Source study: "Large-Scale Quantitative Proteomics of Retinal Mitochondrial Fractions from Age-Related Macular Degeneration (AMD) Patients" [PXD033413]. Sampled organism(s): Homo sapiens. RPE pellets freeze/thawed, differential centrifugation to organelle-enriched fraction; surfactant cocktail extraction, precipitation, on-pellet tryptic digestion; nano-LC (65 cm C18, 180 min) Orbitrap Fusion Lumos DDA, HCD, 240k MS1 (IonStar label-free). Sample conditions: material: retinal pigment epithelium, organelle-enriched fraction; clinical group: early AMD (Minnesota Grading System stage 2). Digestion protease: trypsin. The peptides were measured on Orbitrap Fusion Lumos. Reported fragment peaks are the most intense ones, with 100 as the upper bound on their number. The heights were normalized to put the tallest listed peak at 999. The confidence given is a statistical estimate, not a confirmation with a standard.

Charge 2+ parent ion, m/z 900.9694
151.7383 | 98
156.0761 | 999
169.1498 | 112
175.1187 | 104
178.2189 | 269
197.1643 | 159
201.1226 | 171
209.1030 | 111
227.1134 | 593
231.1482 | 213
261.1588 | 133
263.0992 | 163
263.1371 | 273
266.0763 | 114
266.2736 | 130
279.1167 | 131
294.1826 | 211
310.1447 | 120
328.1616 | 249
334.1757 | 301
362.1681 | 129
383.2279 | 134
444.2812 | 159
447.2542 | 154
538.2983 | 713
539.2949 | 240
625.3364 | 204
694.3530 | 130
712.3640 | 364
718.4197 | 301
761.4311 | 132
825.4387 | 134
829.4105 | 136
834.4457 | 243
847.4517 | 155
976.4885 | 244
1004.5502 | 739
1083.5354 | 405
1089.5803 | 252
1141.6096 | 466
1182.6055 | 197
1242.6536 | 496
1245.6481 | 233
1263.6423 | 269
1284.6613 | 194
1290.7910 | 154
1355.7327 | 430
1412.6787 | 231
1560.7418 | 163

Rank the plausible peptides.
KLFETVEELSSPLTAH
Confidence in the match: 0.99
Alternatives: none

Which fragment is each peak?
- y1, 156.0761
- internal TV, 201.1226
- y2-H2O, 209.1030
- y2, 227.1134
- internal LF, 261.1588
- y3, 328.1616
- internal PLTA, 383.2279
- y5, 538.2983
- y6, 625.3364
- y7-H2O, 694.3530
- y7, 712.3640
- b6, 718.4197
- y8, 825.4387
- b7, 847.4517
- b8, 976.4885
- y10, 1083.5354
- b9, 1089.5803
- y11, 1182.6055
- b11-H2O, 1245.6481
- b11, 1263.6423
- y13, 1412.6787

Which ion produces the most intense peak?
The m/z 156.0761 peak is y1, meaning the last residue (H), charge 1+.

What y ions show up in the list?
y1, y2, y3, y5, y6, y7, y8, y10, y11 and y13.